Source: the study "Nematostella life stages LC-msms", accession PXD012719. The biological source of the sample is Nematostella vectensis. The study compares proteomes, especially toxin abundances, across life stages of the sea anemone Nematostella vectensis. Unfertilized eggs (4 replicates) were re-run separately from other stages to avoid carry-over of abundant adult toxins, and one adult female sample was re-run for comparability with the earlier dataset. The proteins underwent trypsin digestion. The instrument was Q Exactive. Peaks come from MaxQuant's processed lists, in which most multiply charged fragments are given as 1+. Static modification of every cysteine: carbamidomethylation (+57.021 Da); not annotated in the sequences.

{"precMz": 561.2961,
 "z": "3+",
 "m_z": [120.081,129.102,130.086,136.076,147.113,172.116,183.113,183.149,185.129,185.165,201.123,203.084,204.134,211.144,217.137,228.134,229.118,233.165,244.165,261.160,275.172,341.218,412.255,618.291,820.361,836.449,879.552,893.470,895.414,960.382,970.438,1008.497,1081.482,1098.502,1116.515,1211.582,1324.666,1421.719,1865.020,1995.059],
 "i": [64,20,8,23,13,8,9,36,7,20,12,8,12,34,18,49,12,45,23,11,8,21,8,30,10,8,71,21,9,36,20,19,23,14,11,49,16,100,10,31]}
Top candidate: LFPLIQTNHPDMAGK
Estimated confidence: 99%
Other candidates: none close
Theoretical neutral mass: 1680.8658 Da | Error: +0.4 ppm | Matched intensity: 54% | Backbone bonds with an ion: 9 of 14 | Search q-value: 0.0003 | Protein match: Polyadenylate-binding protein (NEMVEDRAFT_v1g230864, A7SSV8) | Neutral mass: 1680.866 Da | Order not fixed by the main ion series: L1-F2, T7-H9, P10-M12
Fragment annotation:
120.081  Imm-F
129.102  y1-H2O
130.086  y1-NH3
147.113  y1
183.149  internal PL-CO
203.084  internal MA
204.134  y2
211.144  internal PL
233.165  a2
261.160  b2
275.172  y3
618.291  y6
970.438  y9
1081.482  y10-NH3
1098.502  y10
1211.582  y11
1324.666  y12
1421.719  y13